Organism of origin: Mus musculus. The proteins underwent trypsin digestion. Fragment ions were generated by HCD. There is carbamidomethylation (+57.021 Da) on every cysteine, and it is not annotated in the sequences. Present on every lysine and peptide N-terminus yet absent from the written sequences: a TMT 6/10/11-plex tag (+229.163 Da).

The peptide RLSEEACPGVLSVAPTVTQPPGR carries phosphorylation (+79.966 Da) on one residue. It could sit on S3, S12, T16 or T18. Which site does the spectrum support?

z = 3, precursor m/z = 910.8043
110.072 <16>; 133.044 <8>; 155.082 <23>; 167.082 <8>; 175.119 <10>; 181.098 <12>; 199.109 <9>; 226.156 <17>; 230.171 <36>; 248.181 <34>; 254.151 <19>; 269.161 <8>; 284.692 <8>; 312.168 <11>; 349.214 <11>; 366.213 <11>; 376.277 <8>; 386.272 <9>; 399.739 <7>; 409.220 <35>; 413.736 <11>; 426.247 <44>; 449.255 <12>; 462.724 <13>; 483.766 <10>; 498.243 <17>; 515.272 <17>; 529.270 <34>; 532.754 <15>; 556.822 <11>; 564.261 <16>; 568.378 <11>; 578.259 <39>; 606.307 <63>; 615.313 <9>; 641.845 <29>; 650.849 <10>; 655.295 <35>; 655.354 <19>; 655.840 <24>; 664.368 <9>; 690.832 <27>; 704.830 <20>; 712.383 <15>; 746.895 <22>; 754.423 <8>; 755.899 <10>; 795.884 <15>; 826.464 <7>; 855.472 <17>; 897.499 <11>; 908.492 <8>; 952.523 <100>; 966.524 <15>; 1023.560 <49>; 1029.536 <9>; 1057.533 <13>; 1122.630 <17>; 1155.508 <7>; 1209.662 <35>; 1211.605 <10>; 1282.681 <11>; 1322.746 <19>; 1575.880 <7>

S3 fits b7^2 at 578.259, b9^2 at 655.295 and y12 at 1209.662; the alternative, S12, fails to. The modification must be on S3, not on T16, to fit b7^2 at 578.259, y9 at 952.523 and y10 at 1023.560. Putting the modification on S3 matches b7^2 at 578.259, y9 at 952.523 and y10 at 1023.560; putting it on T18 does not. The modification is placed on S3, which gives RLS[+79.9663]EEACPGVLSVAPTVTQPPGR.

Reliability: 99%
Annotated peaks:
mz,ion
175.119,y1
426.247,y4
655.354,y6
754.423,y7
855.472,y8
952.523,y9
1023.560,y10
1122.630,y11
1209.662,y12
1322.746,y13
1575.880,y16
386.272,b1
462.724,b5^2
498.243,b6^2
1155.508,b7
578.259,b7^2
655.295,b9^2
704.830,b10^2
312.168,y3-NH3
409.220,y4-NH3
568.378,b3-H3PO4
284.692,b3-H3PO4^2
349.214,b4-H3PO4^2
826.464,b5-H3PO4
413.736,b5-H3PO4^2
897.499,b6-H3PO4
449.255,b6-H3PO4^2
1057.533,b7-H3PO4
529.270,b7-H3PO4^2
1211.605,b9-H3PO4
606.307,b9-H3PO4^2
655.840,b10-H3PO4^2
712.383,b11-H3PO4^2
755.899,b12-H3PO4^2
795.884,b12-H2O^2
155.082,int(PG)
181.098,int(PT-H2O)
199.109,int(PT)
254.151,int(PGV)
133.044,Imm-C(cam)
230.171,intact tag